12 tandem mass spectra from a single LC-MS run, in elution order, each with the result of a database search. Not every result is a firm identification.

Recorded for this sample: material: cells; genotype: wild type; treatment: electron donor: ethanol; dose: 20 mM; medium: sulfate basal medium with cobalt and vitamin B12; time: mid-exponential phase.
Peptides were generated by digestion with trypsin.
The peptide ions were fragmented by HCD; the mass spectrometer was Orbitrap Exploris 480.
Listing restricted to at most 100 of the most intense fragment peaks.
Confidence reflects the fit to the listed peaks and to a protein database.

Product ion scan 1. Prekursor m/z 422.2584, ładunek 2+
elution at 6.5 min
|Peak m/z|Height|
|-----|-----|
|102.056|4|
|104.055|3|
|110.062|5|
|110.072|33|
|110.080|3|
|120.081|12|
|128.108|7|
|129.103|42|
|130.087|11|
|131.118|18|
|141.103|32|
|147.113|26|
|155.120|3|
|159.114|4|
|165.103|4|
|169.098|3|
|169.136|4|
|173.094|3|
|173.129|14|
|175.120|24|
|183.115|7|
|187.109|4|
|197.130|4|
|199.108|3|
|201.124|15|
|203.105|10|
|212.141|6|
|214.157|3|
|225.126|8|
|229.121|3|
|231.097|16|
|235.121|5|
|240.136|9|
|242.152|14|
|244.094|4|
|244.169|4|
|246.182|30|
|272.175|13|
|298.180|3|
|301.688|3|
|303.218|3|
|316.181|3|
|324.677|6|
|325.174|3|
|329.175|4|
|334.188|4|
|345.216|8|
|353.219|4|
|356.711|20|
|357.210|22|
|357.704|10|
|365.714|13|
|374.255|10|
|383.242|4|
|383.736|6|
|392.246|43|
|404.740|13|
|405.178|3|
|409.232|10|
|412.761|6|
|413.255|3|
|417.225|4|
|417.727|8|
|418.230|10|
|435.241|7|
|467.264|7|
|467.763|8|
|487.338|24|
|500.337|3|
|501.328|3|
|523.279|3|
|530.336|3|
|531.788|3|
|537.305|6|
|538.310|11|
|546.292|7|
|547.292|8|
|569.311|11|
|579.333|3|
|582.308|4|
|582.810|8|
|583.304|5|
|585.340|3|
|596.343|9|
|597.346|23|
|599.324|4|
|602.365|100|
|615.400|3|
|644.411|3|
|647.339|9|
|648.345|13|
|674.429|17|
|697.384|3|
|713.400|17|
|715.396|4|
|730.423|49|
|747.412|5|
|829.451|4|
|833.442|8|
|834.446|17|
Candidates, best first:
* IQDIAKR	strong, 90%
PTMs: none
Calculated mass: 842.4974 Da
Intensity explained: 29%
Source protein: Rrf2 family transcriptional regulator (C3Y92_13390, A0A4P6HLX2)
Order not shown by the fragments: none
Explained peaks: 175.120 = y1; 303.218 = y2; 374.255 = y3; 487.338 = y4; 244.169 = y4(2+); 602.365 = y5; 301.688 = y5(2+); 730.423 = y6; 365.714 = y6(2+); 242.152 = b2; 585.340 = y5-17; 713.400 = y6-17; 356.711 = y6-18(2+); 225.126 = b2-17; 523.279 = b5-18; 214.157 = a2; 413.255 = prec-18(2+)
Likely also present: VTEVSVTHHPR (3+), giving 201.124 = b2; 272.175 = y2; 409.232 = y3; 546.292 = y4; 647.339 = y5; 833.442 = y7

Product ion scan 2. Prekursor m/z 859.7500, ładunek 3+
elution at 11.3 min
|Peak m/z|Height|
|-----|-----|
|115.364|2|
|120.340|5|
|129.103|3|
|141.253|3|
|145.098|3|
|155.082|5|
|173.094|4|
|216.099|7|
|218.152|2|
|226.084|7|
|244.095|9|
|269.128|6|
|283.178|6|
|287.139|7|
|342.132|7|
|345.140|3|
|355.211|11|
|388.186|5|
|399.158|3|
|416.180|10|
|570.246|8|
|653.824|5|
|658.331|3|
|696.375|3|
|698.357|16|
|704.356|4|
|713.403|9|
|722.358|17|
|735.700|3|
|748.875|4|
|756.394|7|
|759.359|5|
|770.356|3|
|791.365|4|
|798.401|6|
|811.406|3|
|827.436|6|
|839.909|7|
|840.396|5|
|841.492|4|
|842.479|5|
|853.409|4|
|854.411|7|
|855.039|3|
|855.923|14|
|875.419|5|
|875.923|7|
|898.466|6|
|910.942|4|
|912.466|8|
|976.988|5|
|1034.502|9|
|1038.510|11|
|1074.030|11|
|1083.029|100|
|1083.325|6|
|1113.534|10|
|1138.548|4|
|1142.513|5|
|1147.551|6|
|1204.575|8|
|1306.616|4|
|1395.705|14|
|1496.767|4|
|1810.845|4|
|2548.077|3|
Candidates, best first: unknown

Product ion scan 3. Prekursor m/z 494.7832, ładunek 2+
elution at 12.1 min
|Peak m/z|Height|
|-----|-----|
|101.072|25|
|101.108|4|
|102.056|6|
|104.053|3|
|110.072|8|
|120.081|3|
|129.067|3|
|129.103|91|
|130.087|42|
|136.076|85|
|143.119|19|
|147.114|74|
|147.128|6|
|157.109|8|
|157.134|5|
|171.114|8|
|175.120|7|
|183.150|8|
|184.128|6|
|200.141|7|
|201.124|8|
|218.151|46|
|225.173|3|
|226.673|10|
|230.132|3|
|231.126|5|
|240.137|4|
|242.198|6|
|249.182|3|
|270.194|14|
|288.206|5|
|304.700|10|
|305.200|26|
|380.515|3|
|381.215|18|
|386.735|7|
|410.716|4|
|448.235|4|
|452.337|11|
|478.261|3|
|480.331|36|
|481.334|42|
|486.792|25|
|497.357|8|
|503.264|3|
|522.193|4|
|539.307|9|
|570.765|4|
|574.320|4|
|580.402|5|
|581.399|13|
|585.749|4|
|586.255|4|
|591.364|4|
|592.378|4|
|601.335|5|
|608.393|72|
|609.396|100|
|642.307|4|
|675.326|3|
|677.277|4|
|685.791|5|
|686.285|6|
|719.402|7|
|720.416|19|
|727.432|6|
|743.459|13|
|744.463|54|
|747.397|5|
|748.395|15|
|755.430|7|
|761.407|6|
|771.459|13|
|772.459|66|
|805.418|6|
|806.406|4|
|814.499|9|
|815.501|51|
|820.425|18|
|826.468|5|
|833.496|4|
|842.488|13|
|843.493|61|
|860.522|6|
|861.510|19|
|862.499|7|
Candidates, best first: unknown

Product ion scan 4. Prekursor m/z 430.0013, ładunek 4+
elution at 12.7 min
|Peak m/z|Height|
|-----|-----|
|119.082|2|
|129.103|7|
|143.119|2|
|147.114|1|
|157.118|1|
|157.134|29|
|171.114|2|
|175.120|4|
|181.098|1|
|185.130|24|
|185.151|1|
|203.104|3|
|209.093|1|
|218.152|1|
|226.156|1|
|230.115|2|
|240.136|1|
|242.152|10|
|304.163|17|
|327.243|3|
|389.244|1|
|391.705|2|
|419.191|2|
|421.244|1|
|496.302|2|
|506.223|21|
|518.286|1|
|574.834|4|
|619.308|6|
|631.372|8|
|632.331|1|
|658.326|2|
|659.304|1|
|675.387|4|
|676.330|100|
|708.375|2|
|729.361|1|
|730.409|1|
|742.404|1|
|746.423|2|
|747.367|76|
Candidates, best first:
* TEPKLPAEGHGALLKR	weak, 55%
* other	weak, 45%
Explained peaks: 175.120 = y1; 574.834 = y11(2+); 631.372 = y12(2+); 496.302 = y14(3+); 389.244 = y7-17(2+); 203.104 = a2
Likely also present: IAGLSDER (2+), giving 185.130 = b2; 242.152 = b3; 304.163 = y2; 419.191 = y3; 506.223 = y4; 619.308 = y5; 676.330 = y6; 747.367 = y7

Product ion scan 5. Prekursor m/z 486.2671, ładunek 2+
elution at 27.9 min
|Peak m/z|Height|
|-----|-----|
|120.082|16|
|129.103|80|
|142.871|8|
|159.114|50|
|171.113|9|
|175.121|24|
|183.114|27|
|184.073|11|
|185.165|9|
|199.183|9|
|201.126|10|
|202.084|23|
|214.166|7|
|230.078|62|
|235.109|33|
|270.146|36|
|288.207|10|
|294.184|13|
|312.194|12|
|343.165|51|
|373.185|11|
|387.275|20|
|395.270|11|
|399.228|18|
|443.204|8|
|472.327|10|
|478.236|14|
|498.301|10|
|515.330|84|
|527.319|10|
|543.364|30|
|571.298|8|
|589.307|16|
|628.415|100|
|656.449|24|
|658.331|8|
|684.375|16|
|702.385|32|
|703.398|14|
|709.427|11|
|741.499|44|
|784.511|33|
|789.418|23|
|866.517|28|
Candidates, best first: unknown

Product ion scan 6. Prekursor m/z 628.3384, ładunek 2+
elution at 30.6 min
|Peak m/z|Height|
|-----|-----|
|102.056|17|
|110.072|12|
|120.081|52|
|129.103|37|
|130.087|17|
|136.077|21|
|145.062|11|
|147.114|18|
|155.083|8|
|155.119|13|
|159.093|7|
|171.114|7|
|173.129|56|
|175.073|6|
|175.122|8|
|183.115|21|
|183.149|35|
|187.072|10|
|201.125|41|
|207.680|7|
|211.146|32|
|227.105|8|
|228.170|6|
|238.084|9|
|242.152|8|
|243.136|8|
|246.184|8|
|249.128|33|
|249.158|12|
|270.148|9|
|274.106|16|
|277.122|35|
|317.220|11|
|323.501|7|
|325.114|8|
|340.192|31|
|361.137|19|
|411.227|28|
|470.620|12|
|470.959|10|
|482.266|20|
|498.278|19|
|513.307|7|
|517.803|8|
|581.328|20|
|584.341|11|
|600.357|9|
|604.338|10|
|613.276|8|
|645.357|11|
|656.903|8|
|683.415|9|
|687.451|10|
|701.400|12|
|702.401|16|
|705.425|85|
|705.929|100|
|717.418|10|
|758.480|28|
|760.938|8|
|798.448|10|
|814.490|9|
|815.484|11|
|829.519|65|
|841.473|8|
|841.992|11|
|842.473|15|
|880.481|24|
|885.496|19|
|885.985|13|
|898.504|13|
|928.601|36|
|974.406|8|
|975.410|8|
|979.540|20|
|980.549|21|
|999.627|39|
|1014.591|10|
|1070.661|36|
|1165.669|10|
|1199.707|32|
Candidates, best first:
* FEVYIDQLTK	moderate, 80%
* other	very weak, 20%
Explained peaks: 147.114 = y1; 604.338 = y5; 717.418 = y6; 880.481 = y7; 979.540 = y8; 277.122 = b2; 129.103 = y1-18; 130.087 = y1-17; 249.128 = a2; 102.056 = imm(E); 120.081 = imm(F); 136.077 = imm(Y); 980.549 = y8 isotope
Likely also present: LSSGEPLEAAVAAEKLAVK (3+), giving 201.125 = b2; 246.184 = y2; 317.220 = y3; 758.480 = y7; 829.519 = y8; 999.627 = y10; 1070.661 = y11; 1199.707 = y12

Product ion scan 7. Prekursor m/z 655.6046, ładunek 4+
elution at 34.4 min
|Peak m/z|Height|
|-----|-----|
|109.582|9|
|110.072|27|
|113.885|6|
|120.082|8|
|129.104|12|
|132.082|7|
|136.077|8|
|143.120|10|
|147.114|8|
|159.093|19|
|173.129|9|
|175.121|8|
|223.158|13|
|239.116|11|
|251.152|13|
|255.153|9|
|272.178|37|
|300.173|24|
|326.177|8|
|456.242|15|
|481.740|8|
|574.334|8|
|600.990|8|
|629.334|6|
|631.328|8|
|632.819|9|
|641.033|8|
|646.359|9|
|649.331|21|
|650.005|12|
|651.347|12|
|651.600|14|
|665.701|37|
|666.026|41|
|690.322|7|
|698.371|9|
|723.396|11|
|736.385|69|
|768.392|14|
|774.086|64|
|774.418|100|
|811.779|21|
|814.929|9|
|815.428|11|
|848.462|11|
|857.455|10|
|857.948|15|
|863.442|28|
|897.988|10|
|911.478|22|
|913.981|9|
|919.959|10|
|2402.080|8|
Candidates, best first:
* WLLPDIRDKVASQWHEATAQVR	strong, 90%
PTMs: none
Calculated mass: 2618.3718 Da
Intensity explained: 57%
Source protein: Acetoacetate decarboxylase (C3Y92_16395, A0A4P6HNS8)
Order not shown by the fragments: P4-D5, I6-R7, D8-W14, E16-A17, T18-V21
Explained peaks: 175.121 = y1; 574.334 = y5; 774.418 = y7; 911.478 = y8; 456.242 = y8(2+); 863.442 = y15(2+); 665.701 = y17(3+); 736.385 = y19(3+); 774.086 = y20(3+); 811.779 = y21(3+); 300.173 = b2; 272.178 = a2; 651.347 = prec-17(4+); 326.177 = internal LPD; 110.072 = imm(H); 159.093 = imm(W); 651.600 = prec-17(4+) isotope

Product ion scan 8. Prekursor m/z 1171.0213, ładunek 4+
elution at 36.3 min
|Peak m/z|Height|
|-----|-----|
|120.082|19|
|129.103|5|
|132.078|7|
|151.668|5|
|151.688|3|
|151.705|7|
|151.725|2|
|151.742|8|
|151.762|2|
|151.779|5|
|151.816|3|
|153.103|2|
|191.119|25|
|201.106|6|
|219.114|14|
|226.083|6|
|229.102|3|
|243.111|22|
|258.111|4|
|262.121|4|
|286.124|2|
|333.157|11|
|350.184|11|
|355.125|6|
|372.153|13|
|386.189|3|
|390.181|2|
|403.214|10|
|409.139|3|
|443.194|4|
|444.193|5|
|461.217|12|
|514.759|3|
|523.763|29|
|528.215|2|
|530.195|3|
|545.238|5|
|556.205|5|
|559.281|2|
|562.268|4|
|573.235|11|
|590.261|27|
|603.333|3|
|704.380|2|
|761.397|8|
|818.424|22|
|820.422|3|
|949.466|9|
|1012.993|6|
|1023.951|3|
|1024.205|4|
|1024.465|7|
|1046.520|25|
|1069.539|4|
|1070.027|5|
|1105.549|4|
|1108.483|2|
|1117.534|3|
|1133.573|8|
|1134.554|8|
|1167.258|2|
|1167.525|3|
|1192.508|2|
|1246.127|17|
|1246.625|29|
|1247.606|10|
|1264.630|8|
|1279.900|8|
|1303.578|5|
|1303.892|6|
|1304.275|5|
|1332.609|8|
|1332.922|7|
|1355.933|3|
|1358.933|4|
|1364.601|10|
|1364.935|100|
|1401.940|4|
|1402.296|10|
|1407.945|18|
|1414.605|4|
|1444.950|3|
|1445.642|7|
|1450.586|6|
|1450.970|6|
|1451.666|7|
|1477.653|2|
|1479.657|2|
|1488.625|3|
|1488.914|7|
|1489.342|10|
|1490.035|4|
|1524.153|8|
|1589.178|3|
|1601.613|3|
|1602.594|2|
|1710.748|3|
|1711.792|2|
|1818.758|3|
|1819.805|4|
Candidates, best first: no confident match

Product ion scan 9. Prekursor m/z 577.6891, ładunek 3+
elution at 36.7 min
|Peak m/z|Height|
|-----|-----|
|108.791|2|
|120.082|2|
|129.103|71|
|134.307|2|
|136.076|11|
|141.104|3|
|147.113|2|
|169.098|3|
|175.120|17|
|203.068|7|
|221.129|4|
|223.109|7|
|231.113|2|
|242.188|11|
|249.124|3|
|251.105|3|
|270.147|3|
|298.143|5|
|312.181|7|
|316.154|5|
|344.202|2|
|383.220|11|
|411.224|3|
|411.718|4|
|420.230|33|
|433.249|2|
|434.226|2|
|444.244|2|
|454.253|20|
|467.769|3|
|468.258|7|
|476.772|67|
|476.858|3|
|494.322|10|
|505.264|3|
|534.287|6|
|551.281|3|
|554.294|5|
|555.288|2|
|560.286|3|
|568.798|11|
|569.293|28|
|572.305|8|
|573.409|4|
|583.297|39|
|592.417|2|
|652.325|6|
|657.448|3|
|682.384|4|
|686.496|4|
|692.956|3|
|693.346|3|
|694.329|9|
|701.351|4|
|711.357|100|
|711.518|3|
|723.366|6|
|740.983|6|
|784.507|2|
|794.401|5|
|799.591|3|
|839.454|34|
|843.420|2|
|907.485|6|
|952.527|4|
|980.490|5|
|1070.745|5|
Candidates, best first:
* YSPAEISAIILGKLKK	strong, 90%
PTMs: none
Calculated mass: 1730.0342 Da
Intensity explained: 19%
Source protein: Chaperone protein DnaK (dnaK, A0A4P6HJ80)
Order not shown by the fragments: P3-E5, S7-I9, G12-K15
Explained peaks: 147.113 = y1; 573.409 = y5; 686.496 = y6; 799.591 = y7; 1070.745 = y10; 592.417 = y11(2+); 740.983 = y14(2+); 494.322 = y14(3+); 784.507 = y15(2+); 251.105 = b2; 129.103 = y1-18; 223.109 = a2; 136.076 = imm(Y)
Likely also present: FTLAAFAAMGR (2+), giving 175.120 = y1; 249.124 = b2; 433.249 = b4; 434.226 = y4; 505.264 = y5; 723.366 = y7

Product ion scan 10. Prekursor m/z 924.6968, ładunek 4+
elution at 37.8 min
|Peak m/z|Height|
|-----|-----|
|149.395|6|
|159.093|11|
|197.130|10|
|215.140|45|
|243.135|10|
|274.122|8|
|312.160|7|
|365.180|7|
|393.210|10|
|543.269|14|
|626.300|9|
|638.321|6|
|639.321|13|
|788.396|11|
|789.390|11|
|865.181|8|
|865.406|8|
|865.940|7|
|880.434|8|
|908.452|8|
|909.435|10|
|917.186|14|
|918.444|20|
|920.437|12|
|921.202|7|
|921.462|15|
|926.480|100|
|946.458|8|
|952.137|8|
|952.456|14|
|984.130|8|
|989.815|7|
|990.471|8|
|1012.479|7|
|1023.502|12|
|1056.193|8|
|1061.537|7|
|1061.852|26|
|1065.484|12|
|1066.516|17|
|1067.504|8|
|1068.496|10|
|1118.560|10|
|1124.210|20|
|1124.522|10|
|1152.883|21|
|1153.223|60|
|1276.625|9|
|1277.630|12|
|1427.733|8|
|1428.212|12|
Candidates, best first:
* EISWDTLTDEASGRVEKNTSSNPIFMMIHSGSR	weak, 60%
* other	weak, 40%
Explained peaks: 543.269 = y5; 918.444 = y8; 1065.484 = y9; 638.321 = y11(2+); 243.135 = b2; 946.458 = b8; 639.321 = y6-17; 312.160 = b3-18; 215.140 = a2; 920.437 = prec-17(4+); 159.093 = imm(W)

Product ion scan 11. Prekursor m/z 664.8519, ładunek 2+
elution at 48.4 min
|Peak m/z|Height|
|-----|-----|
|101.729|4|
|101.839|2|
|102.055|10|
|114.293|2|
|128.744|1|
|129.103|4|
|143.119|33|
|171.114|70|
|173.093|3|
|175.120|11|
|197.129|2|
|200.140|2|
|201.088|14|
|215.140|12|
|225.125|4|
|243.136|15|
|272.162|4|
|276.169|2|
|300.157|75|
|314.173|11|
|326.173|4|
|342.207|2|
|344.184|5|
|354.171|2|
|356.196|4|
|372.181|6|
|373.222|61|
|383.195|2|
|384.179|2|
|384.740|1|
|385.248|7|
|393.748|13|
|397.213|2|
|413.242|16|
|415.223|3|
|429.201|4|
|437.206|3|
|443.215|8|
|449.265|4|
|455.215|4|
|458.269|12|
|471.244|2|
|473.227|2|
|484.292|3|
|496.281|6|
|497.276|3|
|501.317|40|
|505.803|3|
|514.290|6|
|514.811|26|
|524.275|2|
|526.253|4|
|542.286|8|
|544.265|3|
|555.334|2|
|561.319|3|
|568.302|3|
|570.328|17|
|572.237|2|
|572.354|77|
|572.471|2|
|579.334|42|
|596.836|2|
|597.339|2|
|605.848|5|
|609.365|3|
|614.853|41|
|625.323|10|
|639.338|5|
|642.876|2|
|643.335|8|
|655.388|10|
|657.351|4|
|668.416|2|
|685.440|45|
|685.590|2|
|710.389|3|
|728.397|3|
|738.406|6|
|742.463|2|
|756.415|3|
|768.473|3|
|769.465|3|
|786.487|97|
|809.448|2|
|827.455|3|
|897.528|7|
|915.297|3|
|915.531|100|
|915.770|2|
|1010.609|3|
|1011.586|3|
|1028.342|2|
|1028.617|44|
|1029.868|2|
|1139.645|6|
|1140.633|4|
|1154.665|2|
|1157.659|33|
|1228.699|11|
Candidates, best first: unknown

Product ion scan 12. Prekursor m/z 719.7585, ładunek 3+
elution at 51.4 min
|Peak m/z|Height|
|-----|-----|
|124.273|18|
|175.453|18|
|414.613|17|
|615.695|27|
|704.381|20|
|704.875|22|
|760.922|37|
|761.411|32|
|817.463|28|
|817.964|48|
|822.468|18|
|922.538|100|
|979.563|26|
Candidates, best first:
* VTLPLLLYLQGLPFEERR	weak, 60%
* other	weak, 40%
Explained peaks: 704.381 = y11(2+); 760.922 = y12(2+); 817.463 = y13(2+); 922.538 = y15(2+); 817.964 = y13(2+) isotope